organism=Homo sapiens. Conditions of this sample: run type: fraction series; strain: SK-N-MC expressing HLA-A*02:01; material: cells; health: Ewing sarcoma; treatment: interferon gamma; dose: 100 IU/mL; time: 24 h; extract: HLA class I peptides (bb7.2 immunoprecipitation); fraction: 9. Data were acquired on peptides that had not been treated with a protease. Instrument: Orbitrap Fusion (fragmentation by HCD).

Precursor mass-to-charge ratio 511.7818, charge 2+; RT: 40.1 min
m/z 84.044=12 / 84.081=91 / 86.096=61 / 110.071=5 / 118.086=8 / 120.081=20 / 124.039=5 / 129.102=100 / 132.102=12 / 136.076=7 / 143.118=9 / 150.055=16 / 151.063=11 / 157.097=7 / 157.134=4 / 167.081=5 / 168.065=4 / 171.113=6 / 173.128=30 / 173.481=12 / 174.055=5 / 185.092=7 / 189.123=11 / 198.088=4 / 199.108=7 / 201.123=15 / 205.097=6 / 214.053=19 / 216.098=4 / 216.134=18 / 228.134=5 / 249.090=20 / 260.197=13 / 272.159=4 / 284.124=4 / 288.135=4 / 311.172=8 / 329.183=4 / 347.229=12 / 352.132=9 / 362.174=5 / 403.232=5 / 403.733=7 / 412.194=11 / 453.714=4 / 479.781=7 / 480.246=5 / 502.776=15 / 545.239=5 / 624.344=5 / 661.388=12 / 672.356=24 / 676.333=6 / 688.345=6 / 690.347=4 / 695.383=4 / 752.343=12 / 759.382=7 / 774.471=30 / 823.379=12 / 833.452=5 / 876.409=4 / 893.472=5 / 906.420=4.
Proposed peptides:
* TM(+15.99)LNTVSKI (0.99)
Mods: oxidation on M2
Chemical formula: C43H79N11O15S
Theoretical neutral mass: 1021.5478 Da
Share of listed intensity explained: 37%
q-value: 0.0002
Protein's organism: Homo sapiens
Observed mass: 1021.549 Da
Peak identities:
- Imm-K-NH3, 84.081
- Imm-L/I, 86.096
- y1, 132.102
- b2-CH4SO, 185.092
- b2, 249.090
- y2, 260.197
- LNT-H2O internal, 311.172
- LNT internal, 329.183
- y3, 347.229
- b3, 362.174
- p-CH4SO^2+, 479.781
- p-H2O^2+, 502.776
- y6, 661.388
- b6, 676.333
- y7, 774.471